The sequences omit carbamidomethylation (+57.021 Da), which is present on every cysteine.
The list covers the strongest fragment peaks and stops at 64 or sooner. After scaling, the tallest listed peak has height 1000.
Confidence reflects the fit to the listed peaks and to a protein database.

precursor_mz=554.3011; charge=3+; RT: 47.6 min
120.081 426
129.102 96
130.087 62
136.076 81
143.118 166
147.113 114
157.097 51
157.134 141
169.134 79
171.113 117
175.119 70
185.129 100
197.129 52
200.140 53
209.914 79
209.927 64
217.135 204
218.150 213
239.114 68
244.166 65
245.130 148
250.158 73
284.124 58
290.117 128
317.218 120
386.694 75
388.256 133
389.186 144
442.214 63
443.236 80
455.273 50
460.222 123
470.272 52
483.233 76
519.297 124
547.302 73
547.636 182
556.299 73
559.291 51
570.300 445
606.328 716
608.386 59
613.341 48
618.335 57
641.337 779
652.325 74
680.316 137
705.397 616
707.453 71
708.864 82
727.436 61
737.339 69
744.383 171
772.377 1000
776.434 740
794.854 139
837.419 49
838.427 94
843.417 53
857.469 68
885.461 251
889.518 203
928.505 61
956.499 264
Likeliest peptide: GRLGAN[+0.9840]AMLAVSMAVAK
Confidence: high, 99%
Modified residues: deamidation on N6
Monoisotopic mass: 1659.8800 Da
Intensity explained: 73%
Organism: Cupriavidus necator
Neutral mass: 1659.881 Da
Peak identities: 129.102 -> y1-H2O; 130.087 -> y1-NH3; 143.118 -> internal LG-CO; 147.113 -> y1; 157.134 -> internal LA-CO; 171.113 -> internal LG; 185.129 -> internal LA; 200.140 -> y2-H2O; 217.135 -> internal ML-CO; 218.150 -> y2; 245.130 -> internal ML; 290.117 -> internal SMA; 317.218 -> y3; 386.694 -> b8^2; 388.256 -> y4; 389.186 -> internal AVSM; 443.236 -> b9^2; 455.273 -> b5; 519.297 -> y5; 570.300 -> b6; 606.328 -> y6; 613.341 -> a7; 641.337 -> b7; 705.397 -> y7; 744.383 -> a8; 772.377 -> b8; 776.434 -> y8; 857.469 -> a9; 885.461 -> b9; 889.518 -> y9; 928.505 -> a10; 956.499 -> b10

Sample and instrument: The analysed material came from Cupriavidus necator H16. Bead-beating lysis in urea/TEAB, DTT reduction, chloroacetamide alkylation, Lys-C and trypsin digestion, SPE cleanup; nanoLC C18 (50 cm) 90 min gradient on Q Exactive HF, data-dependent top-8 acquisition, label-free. The sample: strain: H16 (DSM 428); genome: GCA_000009285.2; material: whole cells; setting: chemostat steady state; medium: minimal medium, ammonium limitation (fructose carbon source); dilution rate: 0.25 per hour. Proteins were subjected to digestion with trypsin. Tandem mass spectra were obtained on Q Exactive HF by means of HCD fragmentation.